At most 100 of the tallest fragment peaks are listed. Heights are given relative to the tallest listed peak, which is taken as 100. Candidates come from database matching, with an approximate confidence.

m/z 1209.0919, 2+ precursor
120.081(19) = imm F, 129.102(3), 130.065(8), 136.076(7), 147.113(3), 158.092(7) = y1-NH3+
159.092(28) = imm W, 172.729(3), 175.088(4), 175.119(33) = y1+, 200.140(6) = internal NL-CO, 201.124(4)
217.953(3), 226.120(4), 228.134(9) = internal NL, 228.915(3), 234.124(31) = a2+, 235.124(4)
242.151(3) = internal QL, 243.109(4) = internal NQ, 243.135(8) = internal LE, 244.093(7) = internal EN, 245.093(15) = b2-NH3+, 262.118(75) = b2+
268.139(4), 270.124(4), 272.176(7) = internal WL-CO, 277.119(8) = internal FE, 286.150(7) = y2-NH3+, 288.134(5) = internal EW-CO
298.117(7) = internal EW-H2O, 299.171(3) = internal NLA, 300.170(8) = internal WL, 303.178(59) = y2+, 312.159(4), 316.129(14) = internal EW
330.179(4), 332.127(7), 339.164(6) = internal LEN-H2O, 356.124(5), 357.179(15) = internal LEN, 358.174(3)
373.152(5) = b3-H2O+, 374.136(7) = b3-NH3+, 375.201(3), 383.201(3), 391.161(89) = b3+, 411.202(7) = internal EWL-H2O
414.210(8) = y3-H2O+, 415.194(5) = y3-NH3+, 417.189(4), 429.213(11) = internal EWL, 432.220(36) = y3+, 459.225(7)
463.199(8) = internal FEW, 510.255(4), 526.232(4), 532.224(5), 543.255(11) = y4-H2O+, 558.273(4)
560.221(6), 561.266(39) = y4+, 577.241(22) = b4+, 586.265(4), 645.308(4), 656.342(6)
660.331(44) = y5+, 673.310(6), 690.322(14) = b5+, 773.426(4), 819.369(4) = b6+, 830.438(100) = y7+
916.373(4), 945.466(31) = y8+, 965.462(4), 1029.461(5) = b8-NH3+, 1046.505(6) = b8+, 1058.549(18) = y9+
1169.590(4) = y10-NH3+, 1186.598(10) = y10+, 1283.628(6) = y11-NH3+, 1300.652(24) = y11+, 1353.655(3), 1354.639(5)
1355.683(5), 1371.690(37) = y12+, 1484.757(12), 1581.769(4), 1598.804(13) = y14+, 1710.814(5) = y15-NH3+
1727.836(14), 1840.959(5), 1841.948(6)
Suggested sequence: NFEWLENLANQLN[Deamidated]GIVEEQR (0.99)
Modified residues: deamidation on N13; Molecular formula: C106H161N29O36; Error: +1.4 ppm; Cleavages seen: 16 of 19; Protein match: HN-S family DNA-binding protein (PMIP26, B1VJ65); Organism: Proteus mirabilis; Measured neutral mass: 2416.169 Da

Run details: The study's record names Candida albicans and Proteus mirabilis HI4320. The sample: strain: HI4320; medium: KBM cell culture medium; treatment: none (unconditioned medium); time: 5 h. Proteins were proteolysed with trypsin. Mass spectrometer: Q Exactive HF.